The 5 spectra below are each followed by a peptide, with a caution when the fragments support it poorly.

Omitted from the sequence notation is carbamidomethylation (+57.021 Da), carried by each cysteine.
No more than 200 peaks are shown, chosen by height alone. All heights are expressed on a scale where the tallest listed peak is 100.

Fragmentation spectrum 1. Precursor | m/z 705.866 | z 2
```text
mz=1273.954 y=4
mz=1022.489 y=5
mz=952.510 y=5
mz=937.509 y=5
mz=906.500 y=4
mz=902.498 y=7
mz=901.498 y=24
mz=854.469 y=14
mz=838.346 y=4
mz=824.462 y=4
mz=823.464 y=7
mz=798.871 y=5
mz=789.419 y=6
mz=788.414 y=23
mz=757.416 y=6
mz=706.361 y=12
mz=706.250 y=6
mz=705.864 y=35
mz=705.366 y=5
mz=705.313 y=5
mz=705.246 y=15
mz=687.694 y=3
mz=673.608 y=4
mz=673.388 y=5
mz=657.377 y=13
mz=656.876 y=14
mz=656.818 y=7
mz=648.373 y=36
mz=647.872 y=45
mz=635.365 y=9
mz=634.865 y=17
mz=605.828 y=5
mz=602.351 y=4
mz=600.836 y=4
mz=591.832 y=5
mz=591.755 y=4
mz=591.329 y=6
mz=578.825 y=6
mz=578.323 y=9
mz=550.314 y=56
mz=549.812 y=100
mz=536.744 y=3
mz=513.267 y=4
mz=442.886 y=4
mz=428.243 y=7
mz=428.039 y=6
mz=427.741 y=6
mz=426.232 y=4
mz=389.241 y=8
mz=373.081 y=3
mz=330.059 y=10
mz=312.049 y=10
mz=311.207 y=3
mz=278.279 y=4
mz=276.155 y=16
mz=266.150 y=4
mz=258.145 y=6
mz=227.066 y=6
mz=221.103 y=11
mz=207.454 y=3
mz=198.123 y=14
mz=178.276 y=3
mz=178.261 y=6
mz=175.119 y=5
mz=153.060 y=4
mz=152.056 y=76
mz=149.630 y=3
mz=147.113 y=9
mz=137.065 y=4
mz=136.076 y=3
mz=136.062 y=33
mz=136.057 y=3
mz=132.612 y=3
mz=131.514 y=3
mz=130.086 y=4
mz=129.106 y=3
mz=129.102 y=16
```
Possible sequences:
#1 ITS[+79.9663]KIDANVIEK (0.90)
#2 IT[+79.9663]SKIDANVIEK (0.10)
Mods: phosphorylation on S3 | Measured neutral mass: 1409.717 Da
Ions assigned under the best match: 129.10 = y1-H2O | 130.09 = y1-NH3 | 147.11 = y1 | 258.15 = y2-H2O | 276.16 = y2 | 389.24 = y3 | 428.24 = int. KIDA | 549.81 = y10-H3PO4²⁺ | 550.31 = y10-H3PO4²⁺ M+1 | 602.35 = y5 | 656.88 = prec-H3PO4²⁺ | 657.38 = prec-H3PO4²⁺ M+1 | 673.39 = y6 | 705.86 = prec²⁺ | 706.36 = prec²⁺ M+1 | 788.41 = y7 | 789.42 = y7 M+1 | 901.50 = y8 | 902.50 = y8 M+1 | 1022.49 = b9

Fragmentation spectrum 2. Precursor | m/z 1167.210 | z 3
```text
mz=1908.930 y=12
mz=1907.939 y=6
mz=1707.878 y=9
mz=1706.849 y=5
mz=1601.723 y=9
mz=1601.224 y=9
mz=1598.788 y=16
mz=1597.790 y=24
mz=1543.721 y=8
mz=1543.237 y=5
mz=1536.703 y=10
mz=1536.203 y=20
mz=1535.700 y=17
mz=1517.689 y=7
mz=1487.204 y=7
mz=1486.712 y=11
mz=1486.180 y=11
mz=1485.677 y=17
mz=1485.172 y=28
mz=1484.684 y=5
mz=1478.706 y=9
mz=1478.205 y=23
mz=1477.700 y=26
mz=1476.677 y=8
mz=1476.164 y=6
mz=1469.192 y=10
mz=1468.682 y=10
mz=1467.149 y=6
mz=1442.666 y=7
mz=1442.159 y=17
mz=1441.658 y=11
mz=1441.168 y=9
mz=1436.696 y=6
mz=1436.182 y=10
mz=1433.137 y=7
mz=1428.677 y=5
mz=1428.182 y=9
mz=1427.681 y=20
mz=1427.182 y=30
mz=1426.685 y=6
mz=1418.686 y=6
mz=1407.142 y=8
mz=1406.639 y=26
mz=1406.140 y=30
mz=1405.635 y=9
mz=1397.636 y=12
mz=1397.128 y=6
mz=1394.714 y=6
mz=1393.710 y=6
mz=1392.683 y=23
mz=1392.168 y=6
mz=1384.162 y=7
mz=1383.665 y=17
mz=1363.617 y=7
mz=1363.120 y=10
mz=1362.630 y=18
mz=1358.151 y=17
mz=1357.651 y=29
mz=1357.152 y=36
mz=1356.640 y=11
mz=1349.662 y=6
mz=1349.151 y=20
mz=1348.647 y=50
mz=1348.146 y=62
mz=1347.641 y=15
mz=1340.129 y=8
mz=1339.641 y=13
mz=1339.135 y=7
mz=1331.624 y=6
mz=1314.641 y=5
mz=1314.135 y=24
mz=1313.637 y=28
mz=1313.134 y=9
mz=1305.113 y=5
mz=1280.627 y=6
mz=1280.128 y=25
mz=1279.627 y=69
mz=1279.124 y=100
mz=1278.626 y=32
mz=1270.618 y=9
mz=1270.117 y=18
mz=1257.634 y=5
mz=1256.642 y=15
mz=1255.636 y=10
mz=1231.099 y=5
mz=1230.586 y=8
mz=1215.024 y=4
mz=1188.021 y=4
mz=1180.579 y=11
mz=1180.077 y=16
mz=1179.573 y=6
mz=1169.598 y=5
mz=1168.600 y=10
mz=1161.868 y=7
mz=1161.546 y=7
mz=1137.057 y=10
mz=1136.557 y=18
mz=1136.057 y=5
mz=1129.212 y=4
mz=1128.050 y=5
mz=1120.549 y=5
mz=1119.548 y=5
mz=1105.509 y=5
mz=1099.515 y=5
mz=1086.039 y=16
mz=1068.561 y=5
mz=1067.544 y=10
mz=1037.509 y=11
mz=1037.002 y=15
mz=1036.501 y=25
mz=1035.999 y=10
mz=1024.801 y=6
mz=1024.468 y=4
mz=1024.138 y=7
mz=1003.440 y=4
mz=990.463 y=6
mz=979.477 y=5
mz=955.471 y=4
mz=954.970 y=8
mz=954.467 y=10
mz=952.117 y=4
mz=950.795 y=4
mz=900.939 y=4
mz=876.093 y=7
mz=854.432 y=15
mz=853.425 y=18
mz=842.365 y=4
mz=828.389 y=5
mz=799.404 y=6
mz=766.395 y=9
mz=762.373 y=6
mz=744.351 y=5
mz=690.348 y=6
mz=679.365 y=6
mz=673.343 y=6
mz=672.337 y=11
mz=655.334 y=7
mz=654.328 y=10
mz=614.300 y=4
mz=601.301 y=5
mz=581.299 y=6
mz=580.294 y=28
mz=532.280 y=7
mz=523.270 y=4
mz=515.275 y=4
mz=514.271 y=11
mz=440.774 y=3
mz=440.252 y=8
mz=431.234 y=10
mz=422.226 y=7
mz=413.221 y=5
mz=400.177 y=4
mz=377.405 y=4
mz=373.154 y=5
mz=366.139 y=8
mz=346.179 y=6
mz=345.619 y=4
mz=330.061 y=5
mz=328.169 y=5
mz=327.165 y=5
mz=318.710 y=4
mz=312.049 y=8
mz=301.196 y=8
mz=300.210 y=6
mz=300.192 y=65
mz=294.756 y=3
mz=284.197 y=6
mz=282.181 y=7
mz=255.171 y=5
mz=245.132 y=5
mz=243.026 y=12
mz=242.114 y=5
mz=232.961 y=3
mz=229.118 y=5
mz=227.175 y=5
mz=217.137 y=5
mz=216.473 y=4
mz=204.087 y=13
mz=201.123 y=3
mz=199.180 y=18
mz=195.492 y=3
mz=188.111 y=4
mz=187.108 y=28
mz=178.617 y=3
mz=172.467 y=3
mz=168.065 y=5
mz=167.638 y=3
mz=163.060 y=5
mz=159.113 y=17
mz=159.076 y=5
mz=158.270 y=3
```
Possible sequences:
#1 SVLMTSASS[+79.9663]PTSTVYSNSLNHSTTLSSVGTSTSK (0.95)
Mods: phosphorylation on S9 | Measured neutral mass: 3498.608 Da
Ions assigned: 159.11 = a2 | 187.11 = b2 | 188.11 = b2 M+1 | 282.18 = b3-H2O | 300.19 = b3 | 301.20 = b3 M+1 | 328.17 = int. LMT-H2O | 346.18 = int. LMT | 413.22 = b4-H2O | 422.23 = y4 | 431.23 = b4 | 514.27 = b5-H2O | 515.28 = b5-H2O M+1 | 523.27 = y5 | 532.28 = b5 | 580.29 = y6 | 581.30 = y6 M+1 | 601.30 = b6-H2O | 672.34 = b7-H2O | 673.34 = b7-H2O M+1 | 679.37 = y7 | 690.35 = b7 | 766.40 = y8 | 853.43 = y9 | 854.43 = y9 M+1 | 954.47 = y19²⁺ | 954.97 = y19²⁺ M+1 | 955.47 = y19²⁺ M+2 | 1036.00 = y20²⁺ | 1036.50 = y20²⁺ M+1 | 1037.00 = y20²⁺ M+2 | 1037.51 = y20²⁺ M+3 | 1136.06 = y22²⁺ | 1161.55 = prec-NH3³⁺ | 1161.87 = prec-NH3³⁺ M+1 | 1179.57 = y23²⁺ | 1180.08 = y23²⁺ M+1 | 1180.58 = y23²⁺ M+2 | 1255.64 = y13 | 1256.64 = y13 M+1 | 1257.63 = y13 M+2 | 1270.12 = y25-NH3²⁺ | 1270.62 = y25-NH3²⁺ M+1 | 1278.63 = y25²⁺ | 1313.13 = y26-H3PO4²⁺ | 1356.64 = y27-H3PO4²⁺ | 1392.17 = y28-H3PO4²⁺ | 1392.68 = y14 | 1397.13 = y27-NH3²⁺ | 1397.64 = y27-NH3²⁺ M+1 | 1405.64 = y27²⁺ | 1406.14 = y27²⁺ M+1 | 1406.64 = y27²⁺ M+2 | 1407.14 = y27²⁺ M+3 | 1441.17 = y28²⁺ | 1441.66 = y28²⁺ M+1 | 1442.16 = y28²⁺ M+2 | 1442.67 = y28²⁺ M+3 | 1476.16 = y29-NH3²⁺ | 1476.68 = y29-NH3²⁺ M+1 | 1484.68 = y29²⁺ | 1706.85 = y17 | 1707.88 = y17 M+1 | 1907.94 = y19 | 1908.93 = y19 M+1

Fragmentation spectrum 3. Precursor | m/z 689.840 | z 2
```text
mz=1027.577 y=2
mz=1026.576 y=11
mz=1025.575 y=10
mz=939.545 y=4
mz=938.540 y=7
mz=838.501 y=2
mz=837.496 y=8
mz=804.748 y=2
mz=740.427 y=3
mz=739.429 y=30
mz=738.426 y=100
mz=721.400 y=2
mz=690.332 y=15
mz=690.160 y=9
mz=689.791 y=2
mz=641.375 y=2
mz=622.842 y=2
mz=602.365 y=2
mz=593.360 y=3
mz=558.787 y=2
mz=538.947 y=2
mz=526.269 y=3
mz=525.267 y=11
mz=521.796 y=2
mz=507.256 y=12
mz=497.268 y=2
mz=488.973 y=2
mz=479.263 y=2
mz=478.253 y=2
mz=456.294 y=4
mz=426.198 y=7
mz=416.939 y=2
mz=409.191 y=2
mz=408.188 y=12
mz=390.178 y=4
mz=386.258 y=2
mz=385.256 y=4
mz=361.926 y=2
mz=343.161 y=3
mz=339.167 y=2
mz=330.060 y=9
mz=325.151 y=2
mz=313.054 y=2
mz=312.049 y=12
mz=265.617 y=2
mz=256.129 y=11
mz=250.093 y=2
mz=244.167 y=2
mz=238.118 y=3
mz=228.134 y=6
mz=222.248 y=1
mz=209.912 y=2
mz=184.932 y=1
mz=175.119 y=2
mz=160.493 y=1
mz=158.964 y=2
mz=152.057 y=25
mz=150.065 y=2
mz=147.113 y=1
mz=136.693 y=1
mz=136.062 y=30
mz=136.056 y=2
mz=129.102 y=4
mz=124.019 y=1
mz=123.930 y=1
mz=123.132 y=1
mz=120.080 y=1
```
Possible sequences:
#1 S[+79.9663]SVSTVPNAAPIR (0.60)
#2 SS[+79.9663]VSTVPNAAPIR (0.35)
Measured neutral mass: 1377.665 Da
Ions assigned under the best match: 175.12 = y1 | 256.13 = b3-H3PO4 | 343.16 = b4-H3PO4 | 385.26 = y3 | 386.26 = y3 M+1 | 456.29 = y4 | 641.38 = y6 | 721.40 = y7-NH3 | 738.43 = y7 | 739.43 = y7 M+1 | 740.43 = y7 M+2 | 837.50 = y8 | 838.50 = y8 M+1 | 938.54 = y9 | 939.55 = y9 M+1 | 1025.58 = y10 | 1026.58 = y10 M+1 | 1027.58 = y10 M+2

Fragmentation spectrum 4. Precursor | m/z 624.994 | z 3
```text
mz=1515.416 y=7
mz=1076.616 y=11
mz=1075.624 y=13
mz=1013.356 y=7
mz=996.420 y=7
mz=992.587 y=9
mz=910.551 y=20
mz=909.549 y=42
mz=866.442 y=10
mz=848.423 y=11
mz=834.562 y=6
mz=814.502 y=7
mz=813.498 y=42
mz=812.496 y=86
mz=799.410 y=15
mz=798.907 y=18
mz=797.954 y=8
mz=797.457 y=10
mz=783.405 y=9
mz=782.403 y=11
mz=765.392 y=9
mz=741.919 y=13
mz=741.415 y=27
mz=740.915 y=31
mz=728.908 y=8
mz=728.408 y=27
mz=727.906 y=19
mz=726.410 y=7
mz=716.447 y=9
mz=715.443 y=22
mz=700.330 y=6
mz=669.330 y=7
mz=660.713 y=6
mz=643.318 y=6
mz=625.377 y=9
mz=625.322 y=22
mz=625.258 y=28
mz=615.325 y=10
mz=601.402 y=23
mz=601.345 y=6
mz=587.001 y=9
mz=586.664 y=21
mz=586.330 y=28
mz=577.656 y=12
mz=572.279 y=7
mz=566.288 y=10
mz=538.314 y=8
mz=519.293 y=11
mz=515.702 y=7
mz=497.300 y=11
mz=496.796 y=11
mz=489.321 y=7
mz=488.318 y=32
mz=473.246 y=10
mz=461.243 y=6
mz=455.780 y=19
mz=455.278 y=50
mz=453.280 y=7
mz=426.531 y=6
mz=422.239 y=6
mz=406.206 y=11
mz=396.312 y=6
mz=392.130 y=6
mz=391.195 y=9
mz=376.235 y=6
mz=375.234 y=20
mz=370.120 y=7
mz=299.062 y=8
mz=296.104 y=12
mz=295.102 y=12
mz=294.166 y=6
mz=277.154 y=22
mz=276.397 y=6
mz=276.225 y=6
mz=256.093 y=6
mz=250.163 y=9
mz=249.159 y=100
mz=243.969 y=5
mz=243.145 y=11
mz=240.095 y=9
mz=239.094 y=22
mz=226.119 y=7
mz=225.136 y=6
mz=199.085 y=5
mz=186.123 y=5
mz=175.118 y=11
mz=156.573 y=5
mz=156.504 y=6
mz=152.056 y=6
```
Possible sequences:
#1 YINKYTT[+79.9663]PPNLLSLR (0.90)
#2 YINKYT[+79.9663]TPPNLLSLR (0.05)
Mods: phosphorylation on T7 | Measured neutral mass: 1871.960 Da
Ions assigned under the best match: 175.12 = y1 | 243.15 = int. NK | 249.16 = a2 | 250.16 = a2 M+1 | 277.15 = b2 | 375.23 = y3 | 376.24 = y3 M+1 | 391.20 = b3 | 406.21 = int. NKY | 422.24 = int. PPNL | 455.28 = y8²⁺ | 455.78 = y8²⁺ M+1 | 488.32 = y4 | 489.32 = y4 M+1 | 496.80 = y9-H3PO4²⁺ | 497.30 = y9-H3PO4²⁺ M+1 | 519.29 = b4 | 601.40 = y5 | 669.33 = y11-NH3²⁺ | 715.44 = y6 | 716.45 = y6 M+1 | 765.39 = b6-H2O | 798.91 = y13²⁺ | 799.41 = y13²⁺ M+1 | 812.50 = y7 | 813.50 = y7 M+1 | 814.50 = y7 M+2 | 866.44 = b7-H3PO4 | 909.55 = y8 | 910.55 = y8 M+1 | 992.59 = y9-H3PO4

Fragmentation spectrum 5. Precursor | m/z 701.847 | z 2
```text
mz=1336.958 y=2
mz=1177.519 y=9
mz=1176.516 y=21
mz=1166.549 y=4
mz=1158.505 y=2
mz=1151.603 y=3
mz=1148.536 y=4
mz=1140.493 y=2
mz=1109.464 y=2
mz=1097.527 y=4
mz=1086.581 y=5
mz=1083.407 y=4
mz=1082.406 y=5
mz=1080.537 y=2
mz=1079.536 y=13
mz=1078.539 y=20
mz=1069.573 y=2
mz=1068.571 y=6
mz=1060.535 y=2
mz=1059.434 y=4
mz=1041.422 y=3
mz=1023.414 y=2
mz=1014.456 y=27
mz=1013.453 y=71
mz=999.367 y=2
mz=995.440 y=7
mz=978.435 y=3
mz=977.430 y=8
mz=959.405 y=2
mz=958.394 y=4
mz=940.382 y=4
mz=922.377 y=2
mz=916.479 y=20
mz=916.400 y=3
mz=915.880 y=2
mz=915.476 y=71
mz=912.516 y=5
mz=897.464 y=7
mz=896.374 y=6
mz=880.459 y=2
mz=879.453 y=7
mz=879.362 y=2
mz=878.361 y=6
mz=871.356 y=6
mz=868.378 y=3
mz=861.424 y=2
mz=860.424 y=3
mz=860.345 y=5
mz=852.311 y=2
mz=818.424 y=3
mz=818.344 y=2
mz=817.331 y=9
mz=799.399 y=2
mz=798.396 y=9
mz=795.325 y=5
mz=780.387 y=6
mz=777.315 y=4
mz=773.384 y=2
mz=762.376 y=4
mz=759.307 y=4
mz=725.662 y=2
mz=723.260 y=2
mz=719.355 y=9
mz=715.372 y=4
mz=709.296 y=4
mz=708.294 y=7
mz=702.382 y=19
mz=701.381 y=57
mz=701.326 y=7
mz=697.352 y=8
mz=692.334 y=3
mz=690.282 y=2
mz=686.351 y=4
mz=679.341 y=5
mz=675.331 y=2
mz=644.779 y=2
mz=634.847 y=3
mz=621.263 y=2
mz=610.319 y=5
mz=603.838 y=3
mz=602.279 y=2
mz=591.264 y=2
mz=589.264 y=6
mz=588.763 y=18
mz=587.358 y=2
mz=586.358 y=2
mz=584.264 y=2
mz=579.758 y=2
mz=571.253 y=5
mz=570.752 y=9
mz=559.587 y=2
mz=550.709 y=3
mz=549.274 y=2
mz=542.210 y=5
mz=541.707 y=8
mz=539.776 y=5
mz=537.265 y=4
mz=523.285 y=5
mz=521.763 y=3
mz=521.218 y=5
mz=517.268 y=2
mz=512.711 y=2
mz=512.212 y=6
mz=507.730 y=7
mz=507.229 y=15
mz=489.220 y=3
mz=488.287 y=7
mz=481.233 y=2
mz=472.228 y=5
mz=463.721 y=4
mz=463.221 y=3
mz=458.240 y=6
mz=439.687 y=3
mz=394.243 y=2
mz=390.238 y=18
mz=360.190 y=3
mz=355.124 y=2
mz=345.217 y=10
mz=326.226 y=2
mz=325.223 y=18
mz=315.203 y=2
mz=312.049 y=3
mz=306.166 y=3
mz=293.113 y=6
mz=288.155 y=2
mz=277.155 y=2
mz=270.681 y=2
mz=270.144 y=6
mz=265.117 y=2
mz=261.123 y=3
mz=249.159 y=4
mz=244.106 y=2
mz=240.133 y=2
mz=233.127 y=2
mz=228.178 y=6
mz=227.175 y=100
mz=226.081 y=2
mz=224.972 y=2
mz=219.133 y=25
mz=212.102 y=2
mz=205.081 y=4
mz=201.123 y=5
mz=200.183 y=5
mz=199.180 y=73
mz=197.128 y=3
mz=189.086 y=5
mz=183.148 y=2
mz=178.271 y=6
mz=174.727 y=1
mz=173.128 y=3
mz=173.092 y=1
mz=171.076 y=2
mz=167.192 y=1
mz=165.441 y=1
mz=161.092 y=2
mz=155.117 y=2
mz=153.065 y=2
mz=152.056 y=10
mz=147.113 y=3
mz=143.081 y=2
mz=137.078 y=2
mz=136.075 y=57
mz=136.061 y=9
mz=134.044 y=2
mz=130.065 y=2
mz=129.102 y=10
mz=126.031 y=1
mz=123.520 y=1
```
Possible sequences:
#1 LLYPVKS[+79.9663]ESSTV (0.75)
#2 LLYPVKSES[+79.9663]STV (0.20)
Measured neutral mass: 1401.679 Da
Ions assigned under the best match: 136.08 = imm. Y | 137.08 = imm. Y M+1 | 161.09 = int. ST-CO | 171.08 = int. ST-H2O | 189.09 = int. ST | 197.13 = int. PV | 199.18 = a2 | 200.18 = a2 M+1 | 201.12 = y2-H2O | 219.13 = y2 | 227.18 = b2 | 228.18 = b2 M+1 | 233.13 = int. YP-CO | 249.16 = int. LY-CO | 261.12 = int. YP | 277.16 = int. LY | 288.16 = y3-H2O | 306.17 = y3 | 325.22 = int. PVK | 326.23 = int. PVK M+1 | 360.19 = int. YPV | 390.24 = b3 | 458.24 = y9-H3PO4²⁺ | 488.29 = int. YPVK | 507.23 = y9²⁺ | 507.73 = y9²⁺ M+1 | 539.78 = y10-H3PO4²⁺ | 579.76 = y10-H2O²⁺ | 584.26 = b10-NH3²⁺ | 586.36 = b5 | 587.36 = b5 M+1 | 588.76 = y10²⁺ | 589.26 = y10²⁺ M+1 | 591.26 = y6-H3PO4 | 621.26 = int. PVKS[+79.9663]E | 708.29 = int. PVKS[+79.9663]ES | 709.30 = int. PVKS[+79.9663]ES M+1 | 719.36 = y7-H3PO4 | 817.33 = y7 | 818.34 = y7 M+1 | 818.42 = y8-H3PO4 | 912.52 = b8-H3PO4 | 915.48 = y9-H3PO4 | 916.40 = y8 | 916.48 = y9-H3PO4 M+1 | 995.44 = y9-H2O | 1013.45 = y9 | 1014.46 = y9 M+1 | 1078.54 = y10-H3PO4 | 1079.54 = y10-H3PO4 M+1 | 1080.54 = y10-H3PO4 M+2 | 1086.58 = b10-H3PO4 | 1097.53 = b9 | 1158.51 = y10-H2O | 1166.55 = b10-H2O | 1176.52 = y10 | 1177.52 = y10 M+1

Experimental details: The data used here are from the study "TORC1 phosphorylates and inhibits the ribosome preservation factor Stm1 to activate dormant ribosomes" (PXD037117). Species listed for the study: Saccharomyces cerevisiae and Homo sapiens. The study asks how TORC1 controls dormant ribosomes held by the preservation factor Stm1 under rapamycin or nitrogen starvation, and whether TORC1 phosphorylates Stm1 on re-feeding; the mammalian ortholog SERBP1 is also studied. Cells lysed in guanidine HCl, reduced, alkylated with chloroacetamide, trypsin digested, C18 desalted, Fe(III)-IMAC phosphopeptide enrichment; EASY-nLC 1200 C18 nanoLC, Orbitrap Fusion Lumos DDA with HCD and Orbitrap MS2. Instrument of acquisition: Orbitrap Fusion Lumos.